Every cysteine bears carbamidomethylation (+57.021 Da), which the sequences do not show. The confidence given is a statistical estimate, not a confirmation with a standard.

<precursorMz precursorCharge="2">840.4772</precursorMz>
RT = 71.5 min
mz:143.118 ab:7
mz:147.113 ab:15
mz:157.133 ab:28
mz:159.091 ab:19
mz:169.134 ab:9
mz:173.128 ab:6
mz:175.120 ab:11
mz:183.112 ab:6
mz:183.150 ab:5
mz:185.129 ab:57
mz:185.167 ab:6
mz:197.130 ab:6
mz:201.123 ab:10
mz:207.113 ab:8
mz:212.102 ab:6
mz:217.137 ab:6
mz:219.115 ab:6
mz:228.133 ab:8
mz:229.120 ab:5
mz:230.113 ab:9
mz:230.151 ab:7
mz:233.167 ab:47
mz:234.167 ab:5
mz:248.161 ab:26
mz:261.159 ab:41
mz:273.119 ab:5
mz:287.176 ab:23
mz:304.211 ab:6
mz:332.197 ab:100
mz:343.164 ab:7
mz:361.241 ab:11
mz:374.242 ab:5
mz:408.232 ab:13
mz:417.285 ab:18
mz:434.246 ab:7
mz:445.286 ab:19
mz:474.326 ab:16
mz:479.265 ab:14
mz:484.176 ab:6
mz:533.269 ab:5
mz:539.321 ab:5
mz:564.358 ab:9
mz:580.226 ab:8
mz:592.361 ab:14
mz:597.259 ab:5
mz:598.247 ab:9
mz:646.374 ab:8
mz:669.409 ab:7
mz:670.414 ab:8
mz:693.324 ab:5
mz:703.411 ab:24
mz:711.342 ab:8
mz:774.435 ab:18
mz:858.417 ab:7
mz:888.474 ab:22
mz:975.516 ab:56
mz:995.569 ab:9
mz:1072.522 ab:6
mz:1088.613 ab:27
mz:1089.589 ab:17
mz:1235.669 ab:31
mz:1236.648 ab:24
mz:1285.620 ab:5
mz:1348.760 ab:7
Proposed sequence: AIFIFLSNAGGDLITK
Confidence in the match: highly likely, 90%
Precursor error: +6.2 ppm; Matched intensity: 69%; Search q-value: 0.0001; Taxon: Homo sapiens; Measured neutral mass: 1678.940 Da
Identified fragments:
m/z 147.113: y1
m/z 157.133: a2
m/z 173.128: internal LS-CO
m/z 183.112: internal LS-H2O
m/z 185.129: b2
m/z 201.123: internal LS
m/z 229.120: internal DL
m/z 230.151: y2-H2O
m/z 233.167: internal IF-CO
m/z 248.161: y2
m/z 261.159: internal IF
m/z 273.119: internal SNA
m/z 332.197: b3
m/z 343.164: internal GGDL
m/z 361.241: y3
m/z 374.242: internal IFI
m/z 408.232: internal FIF
m/z 417.285: a4
m/z 445.286: b4
m/z 474.326: y4
m/z 564.358: a5
m/z 592.361: b5
m/z 646.374: y6
m/z 703.411: y7
m/z 774.435: y8
m/z 888.474: y9
m/z 975.516: y10
m/z 1088.613: y11
m/z 1235.669: y12
m/z 1348.760: y13

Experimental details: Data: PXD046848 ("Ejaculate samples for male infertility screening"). The specimen is from Homo sapiens. The study compares the proteome of whole ejaculate with the proteomes of seminal plasma and spermatozoa separated from the same ejaculate. The aim is to judge whether ejaculate can serve as a simple specimen for protein markers of male fertility. Semen came from three healthy normozoospermic fertile donors; each fraction was measured by label-free shotgun proteomics with technical replicate injections. Digestion protease: trypsin. Mass spectrometer used: Q Exactive HF.